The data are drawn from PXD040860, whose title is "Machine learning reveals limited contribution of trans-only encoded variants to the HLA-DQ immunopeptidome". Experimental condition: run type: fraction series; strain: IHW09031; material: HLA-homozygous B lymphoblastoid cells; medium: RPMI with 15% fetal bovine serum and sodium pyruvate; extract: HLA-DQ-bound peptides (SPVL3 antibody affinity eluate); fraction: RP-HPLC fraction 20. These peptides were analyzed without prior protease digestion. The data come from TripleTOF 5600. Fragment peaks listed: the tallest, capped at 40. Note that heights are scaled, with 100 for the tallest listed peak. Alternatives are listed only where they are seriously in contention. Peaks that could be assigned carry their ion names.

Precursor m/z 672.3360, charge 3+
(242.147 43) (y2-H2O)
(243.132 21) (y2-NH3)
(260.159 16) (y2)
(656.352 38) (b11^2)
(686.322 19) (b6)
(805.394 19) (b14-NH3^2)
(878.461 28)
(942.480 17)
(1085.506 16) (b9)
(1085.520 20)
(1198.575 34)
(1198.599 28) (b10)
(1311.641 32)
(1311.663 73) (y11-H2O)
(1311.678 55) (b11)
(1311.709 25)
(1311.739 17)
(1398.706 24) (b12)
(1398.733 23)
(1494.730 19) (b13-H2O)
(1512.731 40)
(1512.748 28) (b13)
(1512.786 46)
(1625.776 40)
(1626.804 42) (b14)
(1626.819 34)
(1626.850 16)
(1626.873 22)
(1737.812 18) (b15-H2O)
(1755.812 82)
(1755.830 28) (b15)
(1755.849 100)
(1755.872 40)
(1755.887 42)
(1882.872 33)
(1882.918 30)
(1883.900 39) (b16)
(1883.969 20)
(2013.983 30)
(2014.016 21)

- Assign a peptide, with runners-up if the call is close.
  1. KPVMDDQRDLISNNEQL	0.99

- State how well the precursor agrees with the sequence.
  m/z (calc) = 672.3336; error = +3.6 ppm.

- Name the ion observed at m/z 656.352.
  What appears at m/z 656.352 is b11^2, namely the first 11 residues (KPVMDDQRDLI), charge 2+.

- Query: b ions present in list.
  b6, b9, b10, b11, b12, b13, b14, b15 and b16.

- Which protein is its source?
  HLA class II histocompatibility antigen gamma chain (CD74, P04233), residues 14 to 30.